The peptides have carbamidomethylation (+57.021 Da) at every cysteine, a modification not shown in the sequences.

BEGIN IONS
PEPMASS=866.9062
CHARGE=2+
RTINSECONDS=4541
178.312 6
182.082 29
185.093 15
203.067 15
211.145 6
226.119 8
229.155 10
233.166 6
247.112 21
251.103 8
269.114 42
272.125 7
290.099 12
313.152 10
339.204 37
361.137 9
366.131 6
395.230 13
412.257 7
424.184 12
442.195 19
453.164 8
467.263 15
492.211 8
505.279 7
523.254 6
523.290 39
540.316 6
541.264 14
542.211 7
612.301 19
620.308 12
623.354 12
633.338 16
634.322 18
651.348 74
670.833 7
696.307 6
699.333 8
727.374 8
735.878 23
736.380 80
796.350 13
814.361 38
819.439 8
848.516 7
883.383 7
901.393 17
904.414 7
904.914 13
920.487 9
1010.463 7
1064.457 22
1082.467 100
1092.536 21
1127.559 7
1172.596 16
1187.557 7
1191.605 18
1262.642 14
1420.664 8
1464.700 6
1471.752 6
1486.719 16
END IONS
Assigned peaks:
182.082 y1 +Y
269.114 y2 +S
542.211 y5 +ASD
1082.467 y11
1420.664 y14 +PLQ
226.119 b3 +GAP
313.152 b4 +S
523.290 b6 +PL
651.348 b7 +Q
819.439 b9 +PA
920.487 b10 +T
1092.536 b12 +GD
1191.605 b13 +V
1262.642 b14 +A
1464.700 b16 +SD
251.103 y2-H2O
366.131 y3-H2O
453.164 y4-H2O
1064.457 y11-H2O
505.279 b6-H2O
633.338 b7-H2O
634.322 b7-NH3
623.354 a7
185.093 int(PS)
203.067 int(SD)
211.145 int(PL)
272.125 int(GDV)
290.099 int(SDS)
339.204 int(PLQ)
361.137 int(ASDS)
395.230 int(PSPL)
442.195 int(PATGD)
541.264 int(PATGDV)
Rank 1: GAPSPLQPATGDVASDSY (prob. 99%)
Chemical formula: C74H113N19O29
Calculated mass: 1731.7952 Da
Precursor error: +1.6 ppm
Cleavages seen: 11 of 17
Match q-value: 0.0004
Residues the ladder does not order: G1-P3, P5-L6, P8-A9, G11-D12, S15-D16

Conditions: The sample was prepared from Homo sapiens. Sample conditions: method: Orbitrap Fusion Lumos, chymotrypsin digest, EThcD. The peptides result from digestion with chymotrypsin. Peptides were fragmented with HCD.